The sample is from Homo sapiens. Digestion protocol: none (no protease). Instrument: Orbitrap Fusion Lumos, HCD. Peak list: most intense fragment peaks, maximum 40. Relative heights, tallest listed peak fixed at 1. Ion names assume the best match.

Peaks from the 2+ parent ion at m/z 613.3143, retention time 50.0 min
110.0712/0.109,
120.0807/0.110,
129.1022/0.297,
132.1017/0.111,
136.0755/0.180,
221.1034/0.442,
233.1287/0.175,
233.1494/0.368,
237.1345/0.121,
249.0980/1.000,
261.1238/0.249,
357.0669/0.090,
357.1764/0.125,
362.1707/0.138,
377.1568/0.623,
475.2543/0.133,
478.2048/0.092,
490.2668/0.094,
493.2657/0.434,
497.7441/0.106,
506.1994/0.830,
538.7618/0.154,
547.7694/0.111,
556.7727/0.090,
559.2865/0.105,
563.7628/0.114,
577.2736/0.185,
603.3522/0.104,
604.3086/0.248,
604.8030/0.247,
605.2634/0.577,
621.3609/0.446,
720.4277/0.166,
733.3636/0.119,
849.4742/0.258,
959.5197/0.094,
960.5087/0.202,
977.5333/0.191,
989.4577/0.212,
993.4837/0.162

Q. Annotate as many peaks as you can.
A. imm. H = 110.0712, y1 = 132.1017, imm. Y = 136.0755, a2 = 221.1034, PY-CO internal = 233.1287, y2 = 233.1494, b2 = 249.0980, PY internal = 261.1238, QEV internal = 357.1764, PYT internal = 362.1707, b3 = 377.1568, y4-H2O = 475.2543, a4 = 478.2048, KPYT internal = 490.2668, y4 = 493.2657, b4 = 506.1994, b9-H2O^2 = 538.7618, b9^2 = 547.7694, a5 = 577.2736, y5-H2O = 603.3522, precursor-H2O^2 = 604.3086, precursor-NH3^2 = 604.8030, b5 = 605.2634, y5 = 621.3609, y6 = 720.4277, b6 = 733.3636, y7 = 849.4742, y8-H2O = 959.5197, y8-NH3 = 960.5087, y8 = 977.5333, b8 = 993.4837

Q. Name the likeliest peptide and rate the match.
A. [Gln->pyro-Glu]-QHQEVKPYTL
Match probability: 0.99

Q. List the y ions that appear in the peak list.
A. y1, y2, y4, y5, y6, y7 and y8.

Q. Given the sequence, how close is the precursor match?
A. Compared with the calculated m/z (613.3142), the error amounts to +0.1 ppm.

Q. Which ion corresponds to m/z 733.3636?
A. The signal at m/z 733.3636 corresponds to b6, namely the first 6 residues (QHQEVK), charge 1+.